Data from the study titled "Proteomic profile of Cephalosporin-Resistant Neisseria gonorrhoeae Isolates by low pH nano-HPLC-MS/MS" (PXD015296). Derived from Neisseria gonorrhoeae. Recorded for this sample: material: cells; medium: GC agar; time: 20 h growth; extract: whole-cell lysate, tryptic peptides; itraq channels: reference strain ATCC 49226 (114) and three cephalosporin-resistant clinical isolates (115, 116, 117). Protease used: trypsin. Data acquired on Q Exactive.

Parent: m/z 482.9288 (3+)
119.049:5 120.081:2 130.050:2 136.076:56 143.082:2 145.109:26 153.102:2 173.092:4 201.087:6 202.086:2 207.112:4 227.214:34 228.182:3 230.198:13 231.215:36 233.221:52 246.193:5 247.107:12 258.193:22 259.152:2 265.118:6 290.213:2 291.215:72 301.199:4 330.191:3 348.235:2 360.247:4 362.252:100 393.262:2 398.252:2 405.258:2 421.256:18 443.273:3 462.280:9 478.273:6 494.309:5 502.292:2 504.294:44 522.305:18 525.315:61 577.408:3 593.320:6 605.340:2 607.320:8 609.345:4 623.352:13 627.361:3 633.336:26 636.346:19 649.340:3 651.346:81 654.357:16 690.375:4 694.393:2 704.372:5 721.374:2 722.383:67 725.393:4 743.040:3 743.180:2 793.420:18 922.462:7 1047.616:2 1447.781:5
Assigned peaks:
- 291.215: y1
- 362.252: y2
- 525.315: y3
- 654.357: y4
- 725.393: y5
- 258.193: b1
- 421.256: b2
- 522.305: b3
- 651.346: b4
- 722.383: b5
- 793.420: b6
- 922.462: b7
- 636.346: y4-H2O
- 504.294: b3-H2O
- 633.336: b4-H2O
- 704.372: b5-H2O
- 230.198: a1
- 393.262: a2
- 494.309: a3
- 623.352: a4
- 694.393: a5
- 143.082: internal AA
- 173.092: internal EA-CO
- 201.087: internal EA
- 247.107: internal YT-H2O
- 265.118: internal YT
- 136.076: Imm-Y
- 145.109: intact tag
Best match: (+144.10)-LYTEAAEYAK(+144.10)
Probability correct: 0.99
Modifications: an iTRAQ 4-plex tag on the N-terminus and an iTRAQ 4-plex tag on K10 | Monoisotopic mass: 1445.7646 Da | Intensity explained: 76% | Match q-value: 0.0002 | Observed mass: 1445.765 Da | Order not shown by the fragments: none